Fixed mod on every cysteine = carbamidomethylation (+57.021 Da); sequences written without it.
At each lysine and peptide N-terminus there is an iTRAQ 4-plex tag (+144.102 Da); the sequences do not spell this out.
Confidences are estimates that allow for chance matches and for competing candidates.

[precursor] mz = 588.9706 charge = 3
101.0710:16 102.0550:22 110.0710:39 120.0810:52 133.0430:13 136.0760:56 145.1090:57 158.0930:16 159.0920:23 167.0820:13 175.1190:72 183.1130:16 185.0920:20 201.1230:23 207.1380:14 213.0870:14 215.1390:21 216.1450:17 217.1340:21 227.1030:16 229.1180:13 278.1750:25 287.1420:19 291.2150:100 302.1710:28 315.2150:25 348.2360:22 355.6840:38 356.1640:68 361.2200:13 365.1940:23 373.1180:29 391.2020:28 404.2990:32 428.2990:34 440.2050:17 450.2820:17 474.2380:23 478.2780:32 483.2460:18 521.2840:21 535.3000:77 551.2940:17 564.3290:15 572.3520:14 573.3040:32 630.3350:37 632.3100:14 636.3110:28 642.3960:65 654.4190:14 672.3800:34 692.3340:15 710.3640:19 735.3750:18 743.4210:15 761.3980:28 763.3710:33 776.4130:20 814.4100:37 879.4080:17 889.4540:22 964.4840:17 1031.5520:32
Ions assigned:
m/z 101.0710: imm. Q
m/z 102.0550: imm. E
m/z 120.0810: imm. F
m/z 145.1090: intact tag
m/z 158.0930: y1-NH3
m/z 175.1190: y1
m/z 521.2840: y4
m/z 573.3040: b4
m/z 630.3350: b5
m/z 632.3100: y12 2+
m/z 636.3110: y5
m/z 735.3750: y6
m/z 743.4210: b6
Rank 1: QTQAGLESAVDAFQR - 99%
Mods: only the fixed ones
Precursor mass error: -1.4 ppm
Matched intensity: 22%
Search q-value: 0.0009
Source protein: Rhophilin-2 (Rhpn2, Q8BWR8)
Location: 237-251
Taxon: Mus musculus
Precursor neutral mass: 1763.890 Da
Stretches of unproven order: Q1-Q3, E7-A9, A12-Q14

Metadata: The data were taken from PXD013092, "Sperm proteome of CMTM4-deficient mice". Sample origin: Mus musculus. Conditions of this sample: material: sperm; itraq mix: Cmtm4 knockout and wild type. Proteolysis: trypsin. Instrument for these spectra: Q Exactive.